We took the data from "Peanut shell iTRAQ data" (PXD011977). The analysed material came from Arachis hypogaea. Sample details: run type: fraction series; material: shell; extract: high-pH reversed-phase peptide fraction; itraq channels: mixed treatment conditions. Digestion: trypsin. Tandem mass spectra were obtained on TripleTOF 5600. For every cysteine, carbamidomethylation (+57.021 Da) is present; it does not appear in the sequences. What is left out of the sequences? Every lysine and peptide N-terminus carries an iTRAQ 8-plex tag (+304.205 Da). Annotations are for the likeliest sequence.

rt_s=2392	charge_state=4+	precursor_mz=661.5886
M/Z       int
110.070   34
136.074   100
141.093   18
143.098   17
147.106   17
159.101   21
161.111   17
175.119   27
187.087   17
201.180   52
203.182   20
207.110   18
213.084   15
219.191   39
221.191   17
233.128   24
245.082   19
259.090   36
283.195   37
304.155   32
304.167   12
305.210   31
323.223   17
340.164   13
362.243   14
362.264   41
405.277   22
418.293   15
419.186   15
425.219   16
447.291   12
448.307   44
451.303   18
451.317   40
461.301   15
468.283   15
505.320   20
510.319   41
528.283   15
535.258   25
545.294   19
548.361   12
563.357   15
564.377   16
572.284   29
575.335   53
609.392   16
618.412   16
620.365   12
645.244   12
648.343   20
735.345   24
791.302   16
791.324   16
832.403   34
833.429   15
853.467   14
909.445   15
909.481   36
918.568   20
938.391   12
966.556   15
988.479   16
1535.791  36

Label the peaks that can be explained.
m/z 175.119: y1 +R
m/z 425.219: y3 +YS
m/z 572.284: y4 +F
m/z 735.345: y5 +Y
m/z 832.403: y6 +P
m/z 505.320: b2 +SL
m/z 618.412: b3 +L
m/z 918.568: b6 +TAQ
m/z 1535.791: b11
m/z 620.365: b9-H2O^2
m/z 340.164: int THT
m/z 110.070: immonium H
m/z 136.074: immonium Y
m/z 305.210: intact tag

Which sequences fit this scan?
{"SLLTAQTHTYDYLPYFYSR": "near certain"}